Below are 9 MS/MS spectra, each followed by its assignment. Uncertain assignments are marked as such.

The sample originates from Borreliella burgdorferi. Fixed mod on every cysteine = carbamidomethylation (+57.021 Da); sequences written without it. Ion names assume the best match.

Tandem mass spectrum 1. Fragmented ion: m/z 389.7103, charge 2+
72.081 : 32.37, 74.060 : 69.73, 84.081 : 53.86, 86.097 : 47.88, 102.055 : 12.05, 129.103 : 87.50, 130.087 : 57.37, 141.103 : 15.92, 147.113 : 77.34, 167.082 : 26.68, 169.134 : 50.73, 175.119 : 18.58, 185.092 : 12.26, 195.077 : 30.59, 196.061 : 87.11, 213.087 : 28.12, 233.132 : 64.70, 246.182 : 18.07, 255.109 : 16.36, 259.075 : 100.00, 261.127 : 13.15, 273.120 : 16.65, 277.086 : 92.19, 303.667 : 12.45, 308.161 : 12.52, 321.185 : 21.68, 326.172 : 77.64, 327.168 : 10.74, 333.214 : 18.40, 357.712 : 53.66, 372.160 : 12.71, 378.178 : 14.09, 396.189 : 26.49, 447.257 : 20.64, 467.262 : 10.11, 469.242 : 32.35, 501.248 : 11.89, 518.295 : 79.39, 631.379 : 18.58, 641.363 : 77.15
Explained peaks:
y1+ 147.113
y2+ 246.182
y3+ 333.214
y4+ 447.257
y5+ 518.295
y6+ 631.379
b2+ 261.127
y1-H2O+ 129.103
y1-NH3+ 130.087
b5-CH4SO+ 469.242
a2+ 233.132
prec-CH4SO++ 357.712
int ANS-H2O 255.109
int ANS 273.120
Imm-V 72.081
Imm-K-NH3 84.081
Imm-L/I 86.097
Assignment: M[Oxidation]LANSVK (confident)

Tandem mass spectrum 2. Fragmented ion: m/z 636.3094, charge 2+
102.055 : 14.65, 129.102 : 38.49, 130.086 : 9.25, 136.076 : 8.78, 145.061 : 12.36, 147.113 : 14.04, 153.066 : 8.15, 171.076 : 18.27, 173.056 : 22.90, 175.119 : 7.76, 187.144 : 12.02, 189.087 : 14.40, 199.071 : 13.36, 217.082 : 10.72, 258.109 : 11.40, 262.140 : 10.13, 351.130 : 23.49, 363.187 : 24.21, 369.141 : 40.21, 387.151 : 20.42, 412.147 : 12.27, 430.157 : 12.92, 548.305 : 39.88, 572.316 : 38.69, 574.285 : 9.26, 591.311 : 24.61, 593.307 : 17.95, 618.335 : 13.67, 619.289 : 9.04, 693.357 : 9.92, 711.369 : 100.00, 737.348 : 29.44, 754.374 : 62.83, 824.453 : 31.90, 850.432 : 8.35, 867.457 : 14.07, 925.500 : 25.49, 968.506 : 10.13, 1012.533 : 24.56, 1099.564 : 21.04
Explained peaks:
y1+ 147.113
y2+ 262.140
y3+ 363.187
y5+ 548.305
y6+ 711.369
y7+ 824.453
y8+ 925.500
y9+ 1012.533
y10+ 1099.564
y1-H2O+ 129.102
y1-NH3+ 130.086
y6-H2O+ 693.357
Imm-E 102.055
Imm-Y 136.076
Assignment: [Acetyl]-ESSTIYGKTDK isolated at M+1 (confident)

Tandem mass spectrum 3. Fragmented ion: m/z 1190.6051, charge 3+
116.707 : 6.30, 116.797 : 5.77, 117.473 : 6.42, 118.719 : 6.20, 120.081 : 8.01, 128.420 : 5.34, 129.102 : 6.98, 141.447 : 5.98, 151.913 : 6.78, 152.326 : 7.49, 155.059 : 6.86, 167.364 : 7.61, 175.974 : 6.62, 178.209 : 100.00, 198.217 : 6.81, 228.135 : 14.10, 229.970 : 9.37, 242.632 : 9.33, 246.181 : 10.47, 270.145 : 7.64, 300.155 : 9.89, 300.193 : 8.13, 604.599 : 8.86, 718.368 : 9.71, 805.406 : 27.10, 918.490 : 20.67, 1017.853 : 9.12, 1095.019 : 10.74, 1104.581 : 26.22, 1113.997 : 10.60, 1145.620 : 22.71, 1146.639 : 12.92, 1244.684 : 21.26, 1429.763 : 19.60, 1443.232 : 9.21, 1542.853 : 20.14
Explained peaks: nothing assigned
Assignment: unassigned

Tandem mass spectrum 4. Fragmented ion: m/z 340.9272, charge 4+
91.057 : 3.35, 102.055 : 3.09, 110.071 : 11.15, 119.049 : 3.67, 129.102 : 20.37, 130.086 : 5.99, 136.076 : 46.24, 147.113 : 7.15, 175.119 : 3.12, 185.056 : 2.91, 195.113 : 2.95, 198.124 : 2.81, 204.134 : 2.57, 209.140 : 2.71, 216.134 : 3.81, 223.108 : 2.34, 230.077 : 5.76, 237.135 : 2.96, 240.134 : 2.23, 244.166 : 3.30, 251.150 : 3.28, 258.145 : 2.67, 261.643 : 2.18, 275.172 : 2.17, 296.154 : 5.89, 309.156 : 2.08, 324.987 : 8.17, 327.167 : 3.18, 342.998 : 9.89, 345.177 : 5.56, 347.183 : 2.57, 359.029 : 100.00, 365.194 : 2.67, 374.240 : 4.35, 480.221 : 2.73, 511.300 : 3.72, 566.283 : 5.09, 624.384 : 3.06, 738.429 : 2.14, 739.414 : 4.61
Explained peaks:
y1+ 147.113
y2+ 275.172
y3+ 374.240
y4+ 511.300
y5+ 624.384
y6+ 739.414
b2+ 216.134
b3+ 345.177
y1-H2O+ 129.102
y1-NH3+ 130.086
y2-NH3+ 258.145
b2-H2O+ 198.124
b3-H2O+ 327.167
int HVQ 365.194
int NN[Deamidated]LH 480.221
Imm-E 102.055
Imm-H 110.071
Imm-Y 136.076
Assignment: KSEYNN[Deamidated]LHVQK (tentative) or KSEYN[Deamidated]NLHVQK (tentative)

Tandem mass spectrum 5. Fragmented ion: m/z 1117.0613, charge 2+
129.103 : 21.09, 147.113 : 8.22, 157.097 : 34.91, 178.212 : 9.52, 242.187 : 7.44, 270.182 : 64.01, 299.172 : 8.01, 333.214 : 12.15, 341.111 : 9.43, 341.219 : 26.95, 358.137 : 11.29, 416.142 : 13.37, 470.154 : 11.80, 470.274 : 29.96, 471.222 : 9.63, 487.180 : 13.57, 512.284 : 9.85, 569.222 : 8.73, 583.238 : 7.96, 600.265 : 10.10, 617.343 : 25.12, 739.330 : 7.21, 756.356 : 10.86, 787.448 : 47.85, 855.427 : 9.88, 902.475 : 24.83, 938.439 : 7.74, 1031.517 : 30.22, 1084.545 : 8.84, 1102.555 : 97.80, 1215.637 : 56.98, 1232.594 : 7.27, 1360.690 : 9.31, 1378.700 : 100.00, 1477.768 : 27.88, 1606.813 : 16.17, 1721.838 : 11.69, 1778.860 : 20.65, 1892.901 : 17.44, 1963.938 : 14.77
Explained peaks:
y1+ 147.113
y3+ 333.214
y4+ 470.274
y5+ 617.343
y7+ 787.448
y8+ 902.475
y9+ 1031.517
y10+ 1102.555
y11+ 1215.637
y12+ 1378.700
y13+ 1477.768
y14+ 1606.813
y15+ 1721.838
y16+ 1778.860
y1-H2O+ 129.103
y10-H2O+ 1084.545
y12-H2O+ 1360.690
y17-H2O++ 938.439
Assignment: [Acetyl]-LIAN[Deamidated]GDEVYIAEDGLFHSVK (fairly confident) or [Acetyl]-LIANGDEVYIAEDGLFHSVK isolated at M+1 (doubtful)

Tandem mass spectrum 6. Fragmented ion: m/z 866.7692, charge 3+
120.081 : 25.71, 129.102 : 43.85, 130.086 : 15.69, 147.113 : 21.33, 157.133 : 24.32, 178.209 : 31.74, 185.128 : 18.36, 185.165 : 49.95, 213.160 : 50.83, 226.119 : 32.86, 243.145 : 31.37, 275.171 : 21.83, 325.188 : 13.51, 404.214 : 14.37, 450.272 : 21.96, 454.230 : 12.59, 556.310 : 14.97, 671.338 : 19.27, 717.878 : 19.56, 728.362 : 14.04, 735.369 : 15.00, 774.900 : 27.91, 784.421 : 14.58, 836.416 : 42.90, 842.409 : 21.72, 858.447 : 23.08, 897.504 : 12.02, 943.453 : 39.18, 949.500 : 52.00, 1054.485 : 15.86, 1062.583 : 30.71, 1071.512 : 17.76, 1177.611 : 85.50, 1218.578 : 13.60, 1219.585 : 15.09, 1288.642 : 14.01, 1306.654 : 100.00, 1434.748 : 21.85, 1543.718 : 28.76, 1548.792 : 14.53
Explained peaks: nothing assigned
Assignment: unknown

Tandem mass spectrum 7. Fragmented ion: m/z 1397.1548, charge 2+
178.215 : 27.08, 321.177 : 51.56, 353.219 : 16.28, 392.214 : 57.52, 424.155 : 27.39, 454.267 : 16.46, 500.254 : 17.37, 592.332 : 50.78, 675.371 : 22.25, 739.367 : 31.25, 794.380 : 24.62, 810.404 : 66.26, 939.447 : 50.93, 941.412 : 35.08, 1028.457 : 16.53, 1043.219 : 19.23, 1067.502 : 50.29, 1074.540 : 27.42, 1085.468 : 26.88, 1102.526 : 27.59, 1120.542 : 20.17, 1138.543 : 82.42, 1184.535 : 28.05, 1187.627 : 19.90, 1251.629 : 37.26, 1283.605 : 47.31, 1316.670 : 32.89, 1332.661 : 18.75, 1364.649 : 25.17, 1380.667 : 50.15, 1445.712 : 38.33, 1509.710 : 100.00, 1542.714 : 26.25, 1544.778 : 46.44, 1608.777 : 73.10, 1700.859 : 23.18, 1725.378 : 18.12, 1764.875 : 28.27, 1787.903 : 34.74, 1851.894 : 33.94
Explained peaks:
y3+ 321.177
y4+ 392.214
y6+ 592.332
y7+ 739.367
y8+ 810.404
y9+ 939.447
y10+ 1067.502
y11+ 1138.543
y12+ 1251.629
y13+ 1380.667
y14+ 1509.710
y15+ 1608.777
y17+ 1764.875
y18+ 1851.894
b7+ 794.380
b8+ 941.412
b10+ 1085.468
b11+ 1184.535
b12+ 1283.605
y7-CH4SO+ 675.371
y11-CH4SO+ 1074.540
y11-H2O+ 1120.542
y12-CH4SO+ 1187.627
y13-CH4SO+ 1316.670
y14-CH4SO+ 1445.712
y15-CH4SO+ 1544.778
y17-CH4SO+ 1700.859
y18-CH4SO+ 1787.903
b4-H2O+ 353.219
b5-CH4SO+ 454.267
b5-H2O+ 500.254
prec-CH4SO++ 1364.649
int M[Oxidation]FE 424.155
Assignment: LGTVM[Oxidation]FEM[Oxidation]SGVVEELAQEAM[Oxidation]SLASSK isolated at M+1 (confident)

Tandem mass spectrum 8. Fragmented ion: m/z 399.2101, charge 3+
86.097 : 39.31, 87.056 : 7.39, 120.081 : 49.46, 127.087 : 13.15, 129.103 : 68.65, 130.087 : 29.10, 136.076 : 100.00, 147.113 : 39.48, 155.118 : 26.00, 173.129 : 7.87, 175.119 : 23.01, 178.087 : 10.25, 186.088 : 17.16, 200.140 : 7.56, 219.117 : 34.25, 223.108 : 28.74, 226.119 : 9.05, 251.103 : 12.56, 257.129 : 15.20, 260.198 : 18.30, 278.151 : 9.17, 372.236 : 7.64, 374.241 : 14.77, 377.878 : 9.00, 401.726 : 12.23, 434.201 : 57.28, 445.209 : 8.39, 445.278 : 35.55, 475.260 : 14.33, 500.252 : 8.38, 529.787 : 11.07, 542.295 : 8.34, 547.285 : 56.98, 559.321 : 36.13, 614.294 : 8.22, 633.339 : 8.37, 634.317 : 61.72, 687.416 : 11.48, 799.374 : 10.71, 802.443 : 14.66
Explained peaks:
y1+ 147.113
y2+ 260.198
y3+ 374.241
y4+ 445.278
y5+ 559.321
y6+ 687.416
y7+ 802.443
y7++ 401.726
y8++ 475.260
y1-H2O+ 129.103
y1-NH3+ 130.087
y5-NH3+ 542.295
b4-CH4SO+ 445.209
a2+ 219.117
prec-CH4SO+++ 377.878
Imm-L/I 86.097
Imm-N 87.056
Imm-F 120.081
Assignment: M[Oxidation]VFDKNANIK (confident)

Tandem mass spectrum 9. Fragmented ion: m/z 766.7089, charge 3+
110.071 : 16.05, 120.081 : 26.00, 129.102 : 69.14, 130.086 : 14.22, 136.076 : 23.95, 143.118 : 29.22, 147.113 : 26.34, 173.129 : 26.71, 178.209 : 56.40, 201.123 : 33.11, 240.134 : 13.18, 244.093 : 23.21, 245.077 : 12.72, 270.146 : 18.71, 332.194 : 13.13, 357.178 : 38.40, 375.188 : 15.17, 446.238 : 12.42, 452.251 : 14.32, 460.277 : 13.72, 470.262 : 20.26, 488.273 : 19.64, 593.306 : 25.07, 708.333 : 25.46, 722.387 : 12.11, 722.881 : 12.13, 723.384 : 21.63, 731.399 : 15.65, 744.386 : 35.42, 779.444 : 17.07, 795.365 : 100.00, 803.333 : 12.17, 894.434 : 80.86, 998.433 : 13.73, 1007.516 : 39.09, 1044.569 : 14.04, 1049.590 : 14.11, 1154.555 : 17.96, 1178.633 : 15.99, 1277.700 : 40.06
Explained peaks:
y1+ 147.113
y3+ 332.194
y4+ 446.238
y5+ 593.306
y6+ 708.333
y7+ 795.365
y8+ 894.434
y9+ 1007.516
y10+ 1154.555
b2+ 201.123
b4+ 375.188
b5+ 488.273
y1-H2O+ 129.102
y1-NH3+ 130.086
b3-H2O+ 270.146
b4-H2O+ 357.178
b5-H2O+ 470.262
a2+ 173.129
a5+ 460.277
Imm-F 120.081
Assignment: ISSSILDANNQM[Oxidation]IVSDFNNAK isolated at M+1 (confident)